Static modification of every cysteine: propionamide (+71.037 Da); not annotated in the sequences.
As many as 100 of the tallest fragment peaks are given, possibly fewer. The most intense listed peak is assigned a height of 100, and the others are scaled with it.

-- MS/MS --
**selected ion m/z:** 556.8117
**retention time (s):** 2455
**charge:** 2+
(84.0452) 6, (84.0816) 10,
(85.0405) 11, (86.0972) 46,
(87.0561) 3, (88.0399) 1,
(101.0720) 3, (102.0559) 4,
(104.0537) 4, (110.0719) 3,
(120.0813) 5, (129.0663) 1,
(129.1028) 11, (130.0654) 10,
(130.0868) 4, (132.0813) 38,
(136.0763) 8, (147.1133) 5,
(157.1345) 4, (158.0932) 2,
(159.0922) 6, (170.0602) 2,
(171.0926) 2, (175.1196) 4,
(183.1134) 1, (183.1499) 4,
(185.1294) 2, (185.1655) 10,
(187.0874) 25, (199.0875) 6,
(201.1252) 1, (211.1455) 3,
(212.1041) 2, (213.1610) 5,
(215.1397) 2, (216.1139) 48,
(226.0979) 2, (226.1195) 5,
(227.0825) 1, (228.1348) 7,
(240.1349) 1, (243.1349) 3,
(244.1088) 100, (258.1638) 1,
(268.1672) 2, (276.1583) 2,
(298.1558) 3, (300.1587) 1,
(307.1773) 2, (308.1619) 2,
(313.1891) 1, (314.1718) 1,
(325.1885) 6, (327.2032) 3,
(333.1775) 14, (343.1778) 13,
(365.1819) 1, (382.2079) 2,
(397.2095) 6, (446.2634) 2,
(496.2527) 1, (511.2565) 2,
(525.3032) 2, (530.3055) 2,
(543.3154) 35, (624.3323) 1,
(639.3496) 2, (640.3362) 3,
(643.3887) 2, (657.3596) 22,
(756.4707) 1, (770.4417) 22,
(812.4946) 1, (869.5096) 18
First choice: GWVINPLGEK
Chance of being right: 99%
Modifications: none
Calculated mass: 1111.6026 Da
Mass error: +5.6 ppm
Explained intensity: 72%
Cleavages seen: 8 of 9
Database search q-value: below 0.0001
From protein: Anion exchange protein 2 (SLC4A2, P04920)
Order taken from the database: G1-W2
Peak annotations: 84.0452 Imm-E-18; 84.0816 Imm-K-17; 86.0972 Imm-L/I; 87.0561 Imm-N; 102.0559 Imm-E; 129.1028 y_1-18; 130.0868 y_1-17; 147.1133 y_1; 159.0922 Imm-W; 183.1499 internal PL-28; 185.1655 internal VI-28; 211.1455 internal PL; 212.1041 internal NP; 213.1610 internal VI; 216.1139 a_2; 226.0979 b_2-18; 228.1348 internal IN; 244.1088 b_2; 268.1672 internal PLG; 276.1583 y_2; 300.1587 internal LGE; 325.1885 internal INP; 327.2032 internal VIN; 333.1775 y_3; 343.1778 b_3; 382.2079 internal NPLG; 397.2095 internal PLGE; 446.2634 y_4; 525.3032 y_5-18; 543.3154 y_5; 639.3496 y_6-18; 640.3362 y_6-17; 657.3596 y_6; 770.4417 y_7; 869.5096 y_8

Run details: The sample was taken from Homo sapiens. Sample details: material: primary hepatic stellate cells; treatment: recombinant His-tagged TSG-6; time: 2 h; extract: anti-His tag co-immunoprecipitation. Proteolytic enzyme: trypsin. Run on Orbitrap Fusion, fragmented with HCD.